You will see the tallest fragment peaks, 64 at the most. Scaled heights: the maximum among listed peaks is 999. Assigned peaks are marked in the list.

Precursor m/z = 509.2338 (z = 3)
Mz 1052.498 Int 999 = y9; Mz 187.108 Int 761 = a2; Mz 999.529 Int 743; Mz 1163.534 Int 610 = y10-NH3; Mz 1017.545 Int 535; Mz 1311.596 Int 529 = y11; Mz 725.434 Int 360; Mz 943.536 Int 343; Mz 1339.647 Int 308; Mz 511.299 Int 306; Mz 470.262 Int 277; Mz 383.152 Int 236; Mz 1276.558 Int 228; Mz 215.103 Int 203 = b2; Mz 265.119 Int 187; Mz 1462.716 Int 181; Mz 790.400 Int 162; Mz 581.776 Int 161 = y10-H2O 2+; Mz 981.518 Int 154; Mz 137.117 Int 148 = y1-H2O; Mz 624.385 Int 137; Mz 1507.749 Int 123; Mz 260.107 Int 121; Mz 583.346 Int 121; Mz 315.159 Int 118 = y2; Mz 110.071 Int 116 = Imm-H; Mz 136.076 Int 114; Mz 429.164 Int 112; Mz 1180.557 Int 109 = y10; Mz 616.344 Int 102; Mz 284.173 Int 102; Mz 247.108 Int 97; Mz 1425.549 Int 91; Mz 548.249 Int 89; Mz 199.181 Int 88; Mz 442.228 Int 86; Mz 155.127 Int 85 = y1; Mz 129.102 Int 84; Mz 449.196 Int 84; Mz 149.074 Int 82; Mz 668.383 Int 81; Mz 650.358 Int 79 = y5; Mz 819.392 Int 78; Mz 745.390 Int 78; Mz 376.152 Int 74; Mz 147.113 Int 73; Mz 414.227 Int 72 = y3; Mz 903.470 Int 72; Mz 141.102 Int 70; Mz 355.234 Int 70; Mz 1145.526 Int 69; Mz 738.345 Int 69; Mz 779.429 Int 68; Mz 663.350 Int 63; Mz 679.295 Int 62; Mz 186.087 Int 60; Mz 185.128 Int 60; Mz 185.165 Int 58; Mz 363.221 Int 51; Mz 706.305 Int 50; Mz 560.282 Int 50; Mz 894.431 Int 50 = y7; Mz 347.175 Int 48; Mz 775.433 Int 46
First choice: DVMQGTDEHVVC[Carbamidomethyl]K[Label:13C(6)15N(2)] (0.99)
Modified residues: carbamidomethylation on C12 and a heavy SILAC label on K13
Error: +0.2 ppm
Cleavages seen: 8 of 12
Species: Homo sapiens
Stretches of unproven order: D1-V2, G5-T6, D7-E8, H9-V10

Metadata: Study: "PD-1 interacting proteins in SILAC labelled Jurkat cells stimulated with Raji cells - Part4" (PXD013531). The sample was sourced from Homo sapiens. Sample details: strain: Jurkat T cells with heavy-labelled Raji B cells; material: PD-1-OST affinity-purified complexes from cell lysate; extract: Strep-Tactin affinity purification. Proteins were digested with trypsin. The spectra were recorded on Orbitrap Fusion Lumos. Note that fragments of known charge are reported as if singly charged.